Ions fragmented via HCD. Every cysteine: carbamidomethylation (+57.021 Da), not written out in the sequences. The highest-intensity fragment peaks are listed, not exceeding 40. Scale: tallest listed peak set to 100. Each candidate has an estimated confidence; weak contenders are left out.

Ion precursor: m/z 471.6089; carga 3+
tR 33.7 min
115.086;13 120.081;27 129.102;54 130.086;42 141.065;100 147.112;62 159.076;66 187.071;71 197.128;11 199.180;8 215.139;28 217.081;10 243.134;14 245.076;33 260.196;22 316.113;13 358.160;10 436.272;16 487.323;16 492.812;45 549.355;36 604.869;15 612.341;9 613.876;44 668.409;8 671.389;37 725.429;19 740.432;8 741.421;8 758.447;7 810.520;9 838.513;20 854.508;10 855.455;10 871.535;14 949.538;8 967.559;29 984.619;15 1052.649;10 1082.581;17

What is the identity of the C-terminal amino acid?
K, lysine.

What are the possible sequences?
ADEIIIRDLNIK - 99%

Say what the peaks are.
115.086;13[?] 120.081;27[?] 129.102;54[y1-H2O] 130.086;42[y1-NH3] 141.065;100[?] 147.112;62[y1] 159.076;66[a2] 187.071;71[b2] 197.128;11[?] 199.180;8[?] 215.139;28[EI-CO internal] 217.081;10[DE-CO internal] 243.134;14[EI internal] 245.076;33[DE internal] 260.196;22[y2] 316.113;13[b3] 358.160;10[DEI internal] 436.272;16[y7++] 487.323;16[y4] 492.812;45[y8++] 549.355;36[y9++] 604.869;15[y10-H2O++] 612.341;9[?] 613.876;44[y10++] 668.409;8[?] 671.389;37[y11++] 725.429;19[?] 740.432;8[?] 741.421;8[y6-NH3] 758.447;7[y6] 810.520;9[?] 838.513;20[?] 854.508;10[y7-NH3] 855.455;10[?] 871.535;14[y7] 949.538;8[?] 967.559;29[?] 984.619;15[y8] 1052.649;10[?] 1082.581;17[?]

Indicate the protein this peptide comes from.
Uromodulin (UMOD, P07911), residues 409 to 420.